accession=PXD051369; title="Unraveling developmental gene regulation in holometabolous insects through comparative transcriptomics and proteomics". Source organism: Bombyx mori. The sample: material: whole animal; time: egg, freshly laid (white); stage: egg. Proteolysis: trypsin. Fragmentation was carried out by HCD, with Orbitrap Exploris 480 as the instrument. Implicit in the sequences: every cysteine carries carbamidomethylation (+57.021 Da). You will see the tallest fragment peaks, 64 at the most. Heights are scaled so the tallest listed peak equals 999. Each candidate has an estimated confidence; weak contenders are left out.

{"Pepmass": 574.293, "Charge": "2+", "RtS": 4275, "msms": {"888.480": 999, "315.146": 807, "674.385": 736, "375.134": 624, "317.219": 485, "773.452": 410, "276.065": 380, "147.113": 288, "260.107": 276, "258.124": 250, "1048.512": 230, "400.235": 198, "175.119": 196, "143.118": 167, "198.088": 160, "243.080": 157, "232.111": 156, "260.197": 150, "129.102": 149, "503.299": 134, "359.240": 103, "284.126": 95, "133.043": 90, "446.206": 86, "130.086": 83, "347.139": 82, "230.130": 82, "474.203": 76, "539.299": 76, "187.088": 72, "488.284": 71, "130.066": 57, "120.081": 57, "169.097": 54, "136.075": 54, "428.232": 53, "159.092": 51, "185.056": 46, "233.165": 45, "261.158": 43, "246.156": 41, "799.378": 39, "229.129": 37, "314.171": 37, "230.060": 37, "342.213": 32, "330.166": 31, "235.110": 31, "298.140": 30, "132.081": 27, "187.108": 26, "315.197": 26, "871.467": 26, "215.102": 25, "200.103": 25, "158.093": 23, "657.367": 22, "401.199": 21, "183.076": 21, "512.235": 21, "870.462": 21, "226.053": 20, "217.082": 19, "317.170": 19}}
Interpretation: VCDVVSELAR (high, 99%)
Theoretical neutral mass: 1146.5703 Da | Bonds covered: 8 of 9 | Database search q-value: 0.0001 | From protein: TOG domain-containing protein (A0A8R2M1S6) | Protein positions: 106-115 | Residues whose order the peaks leave open: V5-S6
Annotation: 133.043 (imm C(cam)), 158.093 (y1-NH3), 169.097 (internal VS-H2O), 175.119 (y1), 187.108 (internal VS), 215.102 (internal DV), 217.082 (internal SE), 229.129 (y2-NH3), 232.111 (a2), 246.156 (y2), 260.107 (b2), 276.065 (internal CD), 314.171 (internal DVV), 330.166 (internal SEL), 342.213 (y3-NH3), 347.139 (a3), 359.240 (y3), 375.134 (b3), 446.206 (a4), 474.203 (b4), 488.284 (y4), 674.385 (y6), 773.452 (y7), 870.462 (y8-H2O), 888.480 (y8), 1048.512 (y9)